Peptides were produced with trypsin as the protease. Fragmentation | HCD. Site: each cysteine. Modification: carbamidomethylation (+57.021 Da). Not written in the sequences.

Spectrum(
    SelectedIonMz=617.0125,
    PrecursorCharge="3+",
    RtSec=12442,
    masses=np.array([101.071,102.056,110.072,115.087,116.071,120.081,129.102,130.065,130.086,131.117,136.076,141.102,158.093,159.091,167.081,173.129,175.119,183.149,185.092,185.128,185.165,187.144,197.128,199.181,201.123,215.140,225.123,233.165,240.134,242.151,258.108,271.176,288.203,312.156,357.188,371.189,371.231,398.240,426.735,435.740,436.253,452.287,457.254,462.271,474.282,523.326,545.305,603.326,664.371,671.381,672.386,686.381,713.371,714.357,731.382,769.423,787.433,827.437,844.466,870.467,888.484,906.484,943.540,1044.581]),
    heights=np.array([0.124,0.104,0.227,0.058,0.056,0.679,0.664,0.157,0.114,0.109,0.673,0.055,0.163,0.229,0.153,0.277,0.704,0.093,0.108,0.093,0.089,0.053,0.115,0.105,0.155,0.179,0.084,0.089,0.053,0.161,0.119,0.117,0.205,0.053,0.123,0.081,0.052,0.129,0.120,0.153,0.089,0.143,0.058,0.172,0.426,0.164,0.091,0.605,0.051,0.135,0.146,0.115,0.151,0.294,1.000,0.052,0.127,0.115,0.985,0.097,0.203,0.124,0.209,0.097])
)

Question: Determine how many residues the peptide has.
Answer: Number of residues: 15.

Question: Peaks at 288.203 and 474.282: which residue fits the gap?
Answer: The two peaks differ by 186.079; this matches tryptophan (W), residue mass 186.079.

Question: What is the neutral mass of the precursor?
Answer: With 1.00728 as the proton mass, (m/z − 1.00728) × 3 = 1848.016 Da.

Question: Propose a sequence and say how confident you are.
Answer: ELKVAYTTVLQEWLR (very strong, 99%)

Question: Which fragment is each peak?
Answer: 175.119 (y1), 288.203 (y2), 474.282 (y3), 603.326 (y4), 731.382 (y5), 844.466 (y6), 943.540 (y7), 1044.581 (y8), 371.231 (b3), 906.484 (b8), 158.093 (y1-NH3), 457.254 (y3-NH3), 713.371 (y5-H2O), 714.357 (y5-NH3), 357.188 (y5-H2O++), 827.437 (y6-NH3), 225.123 (b2-H2O), 452.287 (b4-H2O), 523.326 (b5-H2O), 686.381 (b6-H2O), 787.433 (b7-H2O), 888.484 (b8-H2O), 102.056 (a1), 215.140 (a2), 173.129 (int TV-CO), 201.123 (int TV), 242.151 (int LQ), 258.108 (int QE), 462.271 (int KVAY), 101.071 (imm(Q)), 136.076 (imm(Y)), 159.091 (imm(W))